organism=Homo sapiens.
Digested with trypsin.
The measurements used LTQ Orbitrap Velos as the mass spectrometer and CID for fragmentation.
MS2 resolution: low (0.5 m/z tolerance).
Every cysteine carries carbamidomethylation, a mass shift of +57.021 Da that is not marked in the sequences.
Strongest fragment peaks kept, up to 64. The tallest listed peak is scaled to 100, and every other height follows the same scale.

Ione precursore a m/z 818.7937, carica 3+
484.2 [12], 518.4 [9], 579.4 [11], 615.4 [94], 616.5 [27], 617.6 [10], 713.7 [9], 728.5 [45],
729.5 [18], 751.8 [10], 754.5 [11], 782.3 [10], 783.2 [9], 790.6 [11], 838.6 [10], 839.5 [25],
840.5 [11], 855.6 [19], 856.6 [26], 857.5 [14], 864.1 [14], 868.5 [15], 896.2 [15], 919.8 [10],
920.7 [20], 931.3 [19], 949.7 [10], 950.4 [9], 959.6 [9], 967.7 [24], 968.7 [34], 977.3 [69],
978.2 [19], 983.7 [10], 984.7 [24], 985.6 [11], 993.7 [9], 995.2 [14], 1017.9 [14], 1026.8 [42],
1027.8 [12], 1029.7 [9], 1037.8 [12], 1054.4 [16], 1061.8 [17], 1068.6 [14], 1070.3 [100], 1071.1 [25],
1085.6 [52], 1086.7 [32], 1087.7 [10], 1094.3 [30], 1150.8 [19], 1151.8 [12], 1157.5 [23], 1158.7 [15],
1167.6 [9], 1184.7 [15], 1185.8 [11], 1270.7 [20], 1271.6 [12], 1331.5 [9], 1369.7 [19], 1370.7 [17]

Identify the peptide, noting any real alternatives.
DSLSVNEFK[+8.0142]ELVTQQLPHLLK[+8.0142] (prob. 99%)

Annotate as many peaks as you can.
484.2  b5-18
518.4  y4
579.4  b10^2
615.4  y5
616.5  y5 13C
728.5  y6
729.5  y6 13C
782.3  y13^2
838.6  y7-18
839.5  y7-17
840.5  y7-17 13C
856.6  y7
857.5  y7 13C
864.1  b15^2
920.7  b16^2
968.7  b17^2 or y16-17^2
977.3  y16^2
984.7  y8
985.6  y8 13C
1026.8  y17^2
1037.8  b18^2
1068.6  y9-17
1070.3  y18^2
1085.6  y9
1086.7  y9 13C
1094.3  b19^2
1150.8  b20^2
1157.5  b10
1184.7  y10
1185.8  y10 13C
1270.7  b11
1271.6  b11 13C
1369.7  b12
1370.7  b12 13C

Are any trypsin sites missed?
None were missed.

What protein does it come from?
Protein S100-A13 (S100A13, Q99584), residues 31 to 51.

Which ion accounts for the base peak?
For m/z 1070.3, the assignment is y18^2: the last 18 residues (SVNEFKELVTQQLPHLLK), charge 2+.

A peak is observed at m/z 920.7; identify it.
The signal at m/z 920.7 corresponds to b16^2, namely the first 16 residues (DSLSVNEFKELVTQQL), charge 2+.